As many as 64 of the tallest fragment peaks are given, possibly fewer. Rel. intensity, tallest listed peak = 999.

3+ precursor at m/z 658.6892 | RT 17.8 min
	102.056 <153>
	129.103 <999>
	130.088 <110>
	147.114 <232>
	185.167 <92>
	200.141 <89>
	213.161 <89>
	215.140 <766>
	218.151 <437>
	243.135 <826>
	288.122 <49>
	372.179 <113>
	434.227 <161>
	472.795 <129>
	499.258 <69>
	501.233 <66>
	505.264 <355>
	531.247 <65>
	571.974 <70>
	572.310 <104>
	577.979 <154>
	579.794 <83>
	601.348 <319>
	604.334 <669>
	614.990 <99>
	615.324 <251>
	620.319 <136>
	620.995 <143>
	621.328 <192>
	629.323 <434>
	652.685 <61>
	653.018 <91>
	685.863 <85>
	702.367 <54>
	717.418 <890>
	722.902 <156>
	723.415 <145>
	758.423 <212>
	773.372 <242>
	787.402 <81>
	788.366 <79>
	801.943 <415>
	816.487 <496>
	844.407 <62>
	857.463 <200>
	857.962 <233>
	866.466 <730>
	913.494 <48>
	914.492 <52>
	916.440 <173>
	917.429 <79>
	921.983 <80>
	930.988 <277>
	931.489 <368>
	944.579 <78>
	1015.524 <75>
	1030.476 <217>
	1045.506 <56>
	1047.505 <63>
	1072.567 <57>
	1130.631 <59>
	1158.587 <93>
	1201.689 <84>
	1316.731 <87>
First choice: LEESAKDAGEKVIVASEAK
Posterior probability: 0.99
Monoisotopic mass: 1973.0317 Da; Intensity explained: 86%; Protein: Uncharacterized protein (C3Y92_17685, A0A4P6HQB5); Neutral mass: 1973.046 Da; Stretches of unproven order: K6-D7, G9-E10, S16-E17
Peaks accounted for: imm. E 102.056, y1-18 129.103, y1-17 130.088, y1 147.114, int(VI-28) 185.167, y2-18 200.141, int(VI) 213.161, a2 215.140, y2 218.151, b2 243.135, int(ESA) 288.122, b3 372.179, y4 434.227, y9^2 472.795, y5 505.264, y17^3 577.979, b11^2 579.794, y12^2 601.348, y6 604.334, b12-18^2 620.319, y18^3 620.995, y18^3 13C 621.328, b12^2 629.323, parent-18^3 652.685, parent-17^3 653.018, b13^2 685.863, y7 717.418, y14^2 722.902, y15^2 758.423, b7 773.372, y16^2 801.943, y8 816.487, b8 844.407, y17-18^2 857.463, y17-18^2 13C 857.962, y17^2 866.466, y18-18^2 921.983, y18^2 930.988, y18^2 13C 931.489, y9 944.579, b10 1030.476, y12 1201.689

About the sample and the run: Experimental condition: material: cells; genotype: wild type; treatment: electron donor: ethanol; dose: 20 mM; medium: sulfate basal medium with cobalt and vitamin B12; time: mid-exponential phase. Proteins were digested with trypsin. Setup: Orbitrap Exploris 480, HCD.